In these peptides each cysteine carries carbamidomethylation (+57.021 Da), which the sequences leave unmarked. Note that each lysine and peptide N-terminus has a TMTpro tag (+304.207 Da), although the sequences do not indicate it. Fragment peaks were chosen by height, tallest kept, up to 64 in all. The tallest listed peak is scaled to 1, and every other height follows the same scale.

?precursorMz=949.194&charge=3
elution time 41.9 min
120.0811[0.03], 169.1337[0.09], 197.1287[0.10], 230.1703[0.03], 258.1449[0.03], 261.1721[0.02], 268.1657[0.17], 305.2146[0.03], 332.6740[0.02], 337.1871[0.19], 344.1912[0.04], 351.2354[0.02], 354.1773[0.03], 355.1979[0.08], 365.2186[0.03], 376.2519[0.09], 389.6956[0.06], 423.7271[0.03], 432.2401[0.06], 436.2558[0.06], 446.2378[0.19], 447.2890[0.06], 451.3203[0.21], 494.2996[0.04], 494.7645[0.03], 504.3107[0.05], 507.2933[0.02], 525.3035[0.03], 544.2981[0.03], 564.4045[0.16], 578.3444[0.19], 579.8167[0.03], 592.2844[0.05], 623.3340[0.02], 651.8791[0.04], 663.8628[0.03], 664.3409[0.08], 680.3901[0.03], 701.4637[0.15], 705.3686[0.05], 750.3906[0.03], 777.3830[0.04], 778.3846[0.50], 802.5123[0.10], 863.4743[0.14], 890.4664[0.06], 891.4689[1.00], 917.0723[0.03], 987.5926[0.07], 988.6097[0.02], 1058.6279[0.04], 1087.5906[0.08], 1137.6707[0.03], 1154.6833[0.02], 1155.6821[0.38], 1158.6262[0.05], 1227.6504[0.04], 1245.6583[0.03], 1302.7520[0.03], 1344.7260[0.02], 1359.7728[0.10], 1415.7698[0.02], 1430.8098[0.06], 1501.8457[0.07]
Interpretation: AAGCNIPVASVAAGFPAGQTHLK 99%
Mods: only the fixed ones | Chemical formula: C114[13C]14H207N31[15N]4O35S | Calculated mass: 2844.5566 Da | Backbone bonds with an ion: 20 of 22 | Source protein: Deoxyribose-phosphate aldolase (DERA, Q9Y315) | Protein positions: 115-137 | Organism: Homo sapiens | Measured neutral mass: 2844.560 Da | Order not shown by the fragments: P7-V8, G18-Q19
Identified fragments: 120.0811 Imm-F, 169.1337 internal PV-CO, 197.1287 internal PV, 258.1449 internal VAS, 268.1657 internal PVA, 305.2146 intact tag, 351.2354 y3++, 354.1773 internal PAGQ, 355.1979 internal PVAS, 376.2519 b1, 447.2890 b2, 451.3203 y1, 494.2996 y6++, 504.3107 b3, 525.3035 internal PVASVA, 564.4045 y2, 578.3444 y8++, 592.2844 internal PAGQTH, 651.8791 y9++, 664.3409 b4, 680.3901 y10++, 701.4637 y3, 750.3906 a5, 778.3846 b5, 802.5123 y4, 863.4743 a6, 891.4689 b6, 987.5926 y6, 1058.6279 y7, 1087.5906 b8, 1137.6707 y8-H2O, 1155.6821 y8, 1158.6262 b9, 1227.6504 b10-H2O, 1245.6583 b10, 1302.7520 y9, 1344.7260 b11, 1359.7728 y10, 1415.7698 b12, 1430.8098 y11, 1501.8457 y12

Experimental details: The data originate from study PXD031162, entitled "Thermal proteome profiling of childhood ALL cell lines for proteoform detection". The sample was taken from Homo sapiens. Digestion protease: trypsin. Fragmentation was carried out by HCD, with Q Exactive HF as the instrument.